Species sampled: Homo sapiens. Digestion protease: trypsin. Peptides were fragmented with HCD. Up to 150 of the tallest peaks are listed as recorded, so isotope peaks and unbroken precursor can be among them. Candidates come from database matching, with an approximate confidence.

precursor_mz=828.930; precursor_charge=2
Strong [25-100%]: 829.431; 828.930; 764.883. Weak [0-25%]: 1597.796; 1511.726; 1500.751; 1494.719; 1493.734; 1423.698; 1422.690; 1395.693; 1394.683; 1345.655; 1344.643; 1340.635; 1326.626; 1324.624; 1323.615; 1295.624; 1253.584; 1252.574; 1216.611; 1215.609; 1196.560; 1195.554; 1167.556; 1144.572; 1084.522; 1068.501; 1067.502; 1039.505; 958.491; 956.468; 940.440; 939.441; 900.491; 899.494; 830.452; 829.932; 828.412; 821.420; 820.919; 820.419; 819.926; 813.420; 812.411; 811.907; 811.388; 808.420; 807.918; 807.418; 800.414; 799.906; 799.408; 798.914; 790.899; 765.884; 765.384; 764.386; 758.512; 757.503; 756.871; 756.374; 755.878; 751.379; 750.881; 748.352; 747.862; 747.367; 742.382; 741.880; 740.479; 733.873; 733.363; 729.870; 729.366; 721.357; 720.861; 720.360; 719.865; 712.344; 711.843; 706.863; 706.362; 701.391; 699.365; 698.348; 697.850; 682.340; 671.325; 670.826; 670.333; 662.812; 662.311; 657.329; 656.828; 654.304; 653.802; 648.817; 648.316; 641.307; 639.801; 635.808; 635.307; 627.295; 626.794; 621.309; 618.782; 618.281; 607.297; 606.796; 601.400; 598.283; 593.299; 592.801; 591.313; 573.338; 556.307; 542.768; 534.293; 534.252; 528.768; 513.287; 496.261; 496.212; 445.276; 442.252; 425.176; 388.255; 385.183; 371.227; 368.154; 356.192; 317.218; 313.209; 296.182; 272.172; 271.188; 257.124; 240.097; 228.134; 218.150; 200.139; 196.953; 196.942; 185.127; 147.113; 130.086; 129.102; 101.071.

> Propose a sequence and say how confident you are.
RREAWEQQQGAVAK (99%)

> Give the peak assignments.
  101.07 imm. Q
  129.10 y1-H2O+
  130.09 y1-NH3+
  147.11 y1+
  200.14 y2-H2O+
  218.15 y2+
  228.13 internal GAV
  257.12 internal QQ
  296.18 b2-NH3+
  313.21 b2+
  317.22 y3+
  356.19 internal QGAV
  371.23 y4-NH3+
  385.18 internal QQQ
  388.26 y4+
  442.25 b3+
  445.28 y5+
  496.26 b4-NH3+
  513.29 b4+
  534.25 b8-NH3++
  542.77 b8++
  556.31 y6-NH3+
  573.34 y6+
  598.28 b9-NH3++
  606.80 b9++
  607.30 b9++ isotope
  626.79 b10-NH3++
  627.30 b10-NH3++ isotope
  635.31 b10++
  635.81 b10++ isotope
  662.31 b11-NH3++
  662.81 b11-NH3++ isotope
  670.83 b11++
  671.33 b11++ isotope
  682.34 b5-NH3+
  699.37 b5+
  701.39 y7+
  711.84 b12-NH3++
  712.34 b12-NH3++ isotope
  720.36 b12++
  720.86 b12++ isotope
  721.36 b12++ 2nd isotope
  741.88 y13-H2O++
  742.38 y13-H2O++ isotope
  747.37 b13-NH3++
  747.86 b13-NH3++ isotope
  750.88 y13++
  751.38 y13++ isotope
  755.88 b13++
  756.37 b13++ isotope
  756.87 b13++ 2nd isotope
  811.39 b6-NH3+
  819.93 prec-H2O++
  820.42 prec-NH3++
  820.92 prec-NH3++ isotope
  821.42 prec-NH3++ 2nd isotope
  828.93 prec++
  829.43 prec++ isotope
  829.93 prec++ 2nd isotope
  939.44 b7-NH3+
  940.44 b7-NH3+ isotope
  956.47 b7+
  958.49 y9+
  1067.50 b8-NH3+
  1068.50 b8-NH3+ isotope
  1084.52 b8+
  1144.57 y10+
  1195.55 b9-NH3+
  1196.56 b9-NH3+ isotope
  1215.61 y11+
  1216.61 y11+ isotope
  1252.57 b10-NH3+
  1253.58 b10-NH3+ isotope
  1323.62 b11-NH3+
  1324.62 b11-NH3+ isotope
  1340.64 b11+
  1344.64 y12+
  1345.66 y12+ isotope
  1422.69 b12-NH3+
  1423.70 b12-NH3+ isotope
  1493.73 b13-NH3+
  1500.75 y13+

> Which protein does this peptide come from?
Nucleolar protein 9 (NOP9, Q86U38), residues 612 to 625.

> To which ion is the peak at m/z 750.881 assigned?
For m/z 750.881, the assignment is y13++: the last 13 residues (REAWEQQQGAVAK), charge 2+.

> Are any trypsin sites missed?
Missed cleavages: 2; C-terminal to R1 and R2.

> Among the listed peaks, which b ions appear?
b2, b3, b4, b5, b7, b8, b9, b10, b11, b12 and b13.